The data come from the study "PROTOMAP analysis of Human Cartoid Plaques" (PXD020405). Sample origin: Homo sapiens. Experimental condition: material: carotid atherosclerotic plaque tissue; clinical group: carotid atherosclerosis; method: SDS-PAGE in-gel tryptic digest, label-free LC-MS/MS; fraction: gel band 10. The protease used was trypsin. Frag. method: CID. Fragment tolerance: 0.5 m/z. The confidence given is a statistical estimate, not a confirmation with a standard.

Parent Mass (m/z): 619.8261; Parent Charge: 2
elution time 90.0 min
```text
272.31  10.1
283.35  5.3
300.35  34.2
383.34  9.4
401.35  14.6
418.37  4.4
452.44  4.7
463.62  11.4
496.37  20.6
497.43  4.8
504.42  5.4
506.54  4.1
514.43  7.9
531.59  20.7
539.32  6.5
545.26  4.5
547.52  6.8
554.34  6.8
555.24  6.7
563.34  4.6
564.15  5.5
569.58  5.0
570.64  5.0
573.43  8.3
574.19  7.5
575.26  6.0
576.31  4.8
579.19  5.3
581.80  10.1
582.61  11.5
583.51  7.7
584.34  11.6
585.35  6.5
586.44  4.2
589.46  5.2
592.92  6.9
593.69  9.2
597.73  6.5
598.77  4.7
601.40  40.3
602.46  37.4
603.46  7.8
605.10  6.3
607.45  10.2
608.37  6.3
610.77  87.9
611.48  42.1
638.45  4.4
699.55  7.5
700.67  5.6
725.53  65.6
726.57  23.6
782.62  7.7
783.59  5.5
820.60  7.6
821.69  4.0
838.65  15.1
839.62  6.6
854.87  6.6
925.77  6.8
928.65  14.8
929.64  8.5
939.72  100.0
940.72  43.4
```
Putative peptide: IE(cam)TIPNGYFK - 70%; else (cam)-IETIPNGYFK - 20%
Same sequence; the site is what is uncertain.
Protein: Prolargin (PRELP, P51888)
Ion assignments under the best match:
272.31	a2+
300.35	b2+
383.34	b3-H2O+
401.35	b3+
496.37	y4-H2O+ or b4-H2O+
610.77	precursor-H2O++
725.53	y6+
726.57	y6+ isotope
782.62	b7+
820.60	y7-H2O+
821.69	y7-H2O+ isotope
838.65	y7+
839.62	y7+ isotope
928.65	b8-NH3+
929.64	b8-NH3+ isotope
939.72	y8+
940.72	y8+ isotope